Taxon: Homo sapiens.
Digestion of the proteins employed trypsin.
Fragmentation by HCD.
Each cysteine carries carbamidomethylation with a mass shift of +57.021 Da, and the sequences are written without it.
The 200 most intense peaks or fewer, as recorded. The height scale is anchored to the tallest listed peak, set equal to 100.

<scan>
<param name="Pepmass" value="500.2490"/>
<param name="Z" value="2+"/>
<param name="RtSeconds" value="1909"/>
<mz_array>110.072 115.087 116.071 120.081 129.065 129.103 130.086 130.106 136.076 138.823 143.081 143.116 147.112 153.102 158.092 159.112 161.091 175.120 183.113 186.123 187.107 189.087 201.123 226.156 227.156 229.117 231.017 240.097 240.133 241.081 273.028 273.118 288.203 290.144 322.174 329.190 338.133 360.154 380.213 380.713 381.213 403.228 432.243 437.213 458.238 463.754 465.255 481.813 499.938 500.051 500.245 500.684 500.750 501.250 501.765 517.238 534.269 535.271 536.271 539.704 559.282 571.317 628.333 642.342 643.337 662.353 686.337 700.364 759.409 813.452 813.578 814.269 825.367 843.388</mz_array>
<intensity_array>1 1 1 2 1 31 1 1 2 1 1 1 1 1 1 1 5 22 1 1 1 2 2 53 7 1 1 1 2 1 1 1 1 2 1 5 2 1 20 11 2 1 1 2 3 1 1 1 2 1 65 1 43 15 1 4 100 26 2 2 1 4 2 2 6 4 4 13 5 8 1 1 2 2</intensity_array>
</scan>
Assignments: y1+ 175.120, y2+ 290.144, y3+ 437.213, y4+ 534.269, y5+ 662.353, y6+ 759.409, y6++ 380.213, b2+ 241.081, b3+ 338.133, b7+ 825.367, y1-NH3+ 158.092, y2-NH3+ 273.118, y4-NH3+ 517.238, p++ 500.245, int PK 226.156, int PFD 360.154, imm F 120.081, int PK isotope 227.156, y6++ isotope 380.713, y6++ 2nd isotope 381.213, p++ isotope 500.750, p++ 2nd isotope 501.250, y4+ isotope 535.271, y4+ 2nd isotope 536.271
Assignment: (pyro)-QEPKPFDR
How sure: 99%
Elemental formula: C45H66N12O14
Error: +1.3 ppm
Cleavages seen: 6 of 7
Protein: BCL-6 corepressor (BCOR, Q6W2J9)
Protein positions: 1414-1421
Protein's organism: Homo sapiens
Neutral mass: 998.483 Da
Stretches of unproven order: Q1-E2